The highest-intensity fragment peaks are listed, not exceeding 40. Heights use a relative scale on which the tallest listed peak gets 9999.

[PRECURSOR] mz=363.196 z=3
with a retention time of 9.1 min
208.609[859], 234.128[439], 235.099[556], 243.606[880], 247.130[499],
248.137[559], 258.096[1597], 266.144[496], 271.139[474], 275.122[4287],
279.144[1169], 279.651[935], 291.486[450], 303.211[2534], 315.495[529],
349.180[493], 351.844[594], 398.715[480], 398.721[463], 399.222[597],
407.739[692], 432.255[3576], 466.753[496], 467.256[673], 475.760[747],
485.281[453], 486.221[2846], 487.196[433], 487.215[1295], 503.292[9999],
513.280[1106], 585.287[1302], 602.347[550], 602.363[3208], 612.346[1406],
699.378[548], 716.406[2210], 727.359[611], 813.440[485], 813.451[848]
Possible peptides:
1) HHPNVAEKR, confident
Modified residues: none | Theoretical neutral mass: 1086.5683 Da | Share of listed intensity explained: 67% | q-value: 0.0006 | Precursor neutral mass: 1086.566 Da | Termini: one end was not made by the enzyme
Interpreted peaks:
b4-NH3²⁺	235.099
a2	247.130
b2	275.122
y2	303.211
y7-NH3²⁺	398.721
y3	432.255
y8-H2O²⁺	466.753
y8-NH3²⁺	467.256
y8²⁺	475.760
y4-H2O	485.281
b4	486.221
y4	503.292
b5	585.287
y5	602.363
y6-NH3	699.378
y6	716.406
y7	813.451

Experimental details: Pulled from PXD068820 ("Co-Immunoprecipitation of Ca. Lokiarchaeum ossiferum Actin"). Source organism: Candidatus Lokiarchaeum ossiferum. Recorded for this sample: material: formaldehyde-crosslinked cell lysate; treatment: anti-Lokiactin antibody pull-down; extract: immunoprecipitation, on-bead digest. Protease: trypsin. The mass spectrometer was timsTOF HT.